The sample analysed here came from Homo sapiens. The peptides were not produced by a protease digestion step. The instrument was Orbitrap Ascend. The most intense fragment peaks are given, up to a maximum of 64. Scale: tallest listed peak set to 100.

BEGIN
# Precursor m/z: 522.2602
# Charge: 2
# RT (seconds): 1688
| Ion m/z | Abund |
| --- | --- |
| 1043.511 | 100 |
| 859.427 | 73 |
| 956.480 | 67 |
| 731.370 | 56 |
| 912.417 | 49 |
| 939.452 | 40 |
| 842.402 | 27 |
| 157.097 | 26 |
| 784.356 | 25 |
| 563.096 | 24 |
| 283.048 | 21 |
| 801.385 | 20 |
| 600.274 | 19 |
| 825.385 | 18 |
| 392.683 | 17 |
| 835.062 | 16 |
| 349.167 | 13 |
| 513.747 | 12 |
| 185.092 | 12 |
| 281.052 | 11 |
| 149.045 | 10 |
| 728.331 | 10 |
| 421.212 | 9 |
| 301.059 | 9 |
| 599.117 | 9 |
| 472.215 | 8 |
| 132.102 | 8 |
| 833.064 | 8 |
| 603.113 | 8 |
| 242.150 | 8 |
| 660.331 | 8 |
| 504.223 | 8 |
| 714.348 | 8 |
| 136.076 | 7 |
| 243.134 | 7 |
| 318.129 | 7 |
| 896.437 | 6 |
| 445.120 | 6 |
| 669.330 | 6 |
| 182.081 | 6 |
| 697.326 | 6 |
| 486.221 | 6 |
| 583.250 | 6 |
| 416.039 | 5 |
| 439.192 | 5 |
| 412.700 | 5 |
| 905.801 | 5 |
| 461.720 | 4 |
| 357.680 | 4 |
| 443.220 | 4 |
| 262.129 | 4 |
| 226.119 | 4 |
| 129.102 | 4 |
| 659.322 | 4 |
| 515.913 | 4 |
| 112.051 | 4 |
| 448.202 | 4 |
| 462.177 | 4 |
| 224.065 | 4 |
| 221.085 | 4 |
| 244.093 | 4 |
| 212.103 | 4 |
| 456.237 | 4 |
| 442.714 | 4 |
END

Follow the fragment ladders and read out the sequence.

With m/z 522.2602 and charge 2+, the precursor has a neutral mass of 1042.506 Da.

y fragments, read from the C-terminus, starting with one water and one proton (19.018):
y1 132.102: +113.084 = L/I
y(n) 660.331: +528.229 = an unresolved gap
y(n) 731.370: +71.039 = A
y(n) 859.427: +128.057 = Q
y(n) 956.480: +97.053 = P
Interval from the last y ion to the full peptide (MH+): 87.03 = S

We read the b series from the N-terminus, starting from a proton (1.007):
b2 185.092: +184.085 = tentatively P + S, order unknown
b(n) 669.330: +484.238 = an unresolved gap
b(n) 784.356: +115.026 = D
b(n) 912.417: +128.061 = Q
Gap between the last b ion and the whole peptide (MH+, less water): 113.09 = L/I

b 669.330 plus y 660.331 differs from the neutral mass plus two protons by 285.14 = tentatively E + R, or V + W, order unknown

Result: SPQA<285.14>DQL, incomplete where a mass is shown. Leu and Ile weigh the same, so both are written L.

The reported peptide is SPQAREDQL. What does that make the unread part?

285.14 = RE (calculated 285.144)
Calculated mass 1042.504 Da; observed 1042.506 Da.

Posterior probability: 99%
Peak labels: 1043.511 (p), 859.427 (y7), 956.480 (y8), 731.370 (y6), 912.417 (b8), 939.452 (y8-NH3), 842.402 (y7-NH3), 157.097 (a2), 784.356 (b7), 392.683 (b7²⁺), 513.747 (p-NH3²⁺), 185.092 (b2), 421.212 (y7-H2O²⁺), 472.215 (int ARED), 132.102 (y1), 242.150 (y2-H2O), 660.331 (y5), 714.348 (y6-NH3), 243.134 (y2-NH3), 669.330 (b6), 697.326 (int PQARED), 486.221 (y4-H2O), 226.119 (int PQ), 448.202 (b8-NH3²⁺), 244.093 (int DQ)